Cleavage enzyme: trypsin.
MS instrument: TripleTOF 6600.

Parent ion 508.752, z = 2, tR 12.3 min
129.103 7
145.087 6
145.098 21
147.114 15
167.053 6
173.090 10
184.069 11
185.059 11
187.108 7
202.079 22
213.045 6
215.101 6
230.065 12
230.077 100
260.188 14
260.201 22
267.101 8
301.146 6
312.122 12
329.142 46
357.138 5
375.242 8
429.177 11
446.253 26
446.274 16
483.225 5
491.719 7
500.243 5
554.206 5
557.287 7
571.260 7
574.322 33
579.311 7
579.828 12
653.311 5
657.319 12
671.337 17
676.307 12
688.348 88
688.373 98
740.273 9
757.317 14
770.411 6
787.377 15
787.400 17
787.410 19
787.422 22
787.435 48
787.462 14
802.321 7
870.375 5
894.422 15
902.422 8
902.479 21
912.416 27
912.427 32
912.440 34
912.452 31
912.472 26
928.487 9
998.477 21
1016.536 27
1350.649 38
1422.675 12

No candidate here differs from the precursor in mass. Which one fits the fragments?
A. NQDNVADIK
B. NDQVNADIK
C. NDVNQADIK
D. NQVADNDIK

C, peptide NDVNQADIK. Matching b and y ions: 7 for A, 9 for B, 12 for C and 5 for D.

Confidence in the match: 99%
Identified fragments:
147.114	y1
260.201	y2
446.253	y4
574.322	y5
688.373	y6
787.435	y7
902.479	y8
230.077	b2
329.142	b3
571.260	b5
757.317	b7
870.375	b8
129.103	y1-H2O
557.287	y5-NH3
671.337	y6-NH3
770.411	y7-NH3
213.045	b2-NH3
312.122	b3-NH3
554.206	b5-NH3
740.273	b7-NH3
202.079	a2
301.146	a3
500.243	p-NH3++
187.108	int DV-CO
215.101	int DV
429.177	int NQAD